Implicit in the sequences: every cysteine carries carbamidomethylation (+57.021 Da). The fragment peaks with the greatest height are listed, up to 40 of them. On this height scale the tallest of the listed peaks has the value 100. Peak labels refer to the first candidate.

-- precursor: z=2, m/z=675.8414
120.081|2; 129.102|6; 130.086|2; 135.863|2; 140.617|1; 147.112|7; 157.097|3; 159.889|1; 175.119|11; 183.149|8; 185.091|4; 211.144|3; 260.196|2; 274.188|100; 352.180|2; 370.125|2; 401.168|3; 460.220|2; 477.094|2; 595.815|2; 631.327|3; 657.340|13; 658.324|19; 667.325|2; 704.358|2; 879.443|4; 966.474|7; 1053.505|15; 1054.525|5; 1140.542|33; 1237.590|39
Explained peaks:
y1-H2O 129.102
y1-NH3 130.086
y1 147.112
a2 183.149
b2 211.144
y2 260.196
precursor-NH3++ 667.325
y7 879.443
y8 966.474
y9 1053.505
y10 1140.542
y11 1237.590
ID: LPSSSTCMNLLK
Match probability: 0.99
Other contenders: none
Modified residues: only the fixed ones
Calculated mass: 1349.6683 Da
Precursor mass error: -0.0 ppm
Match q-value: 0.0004
Neutral mass: 1349.668 Da
Order not shown by the fragments: T6-L10

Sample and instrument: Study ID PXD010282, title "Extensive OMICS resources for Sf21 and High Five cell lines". Species in the dataset: Spodoptera frugiperda and Trichoplusia ni. Recorded for this sample: strain: High Five; material: cells; extract: tryptic peptides, high pH reversed-phase prefractionated; method: MaxQuant Andromeda peak list, HCD FTMS. Protease for the digest: trypsin. The peak lists were processed by MaxQuant, which moves fragments of known charge to their 1+ m/z.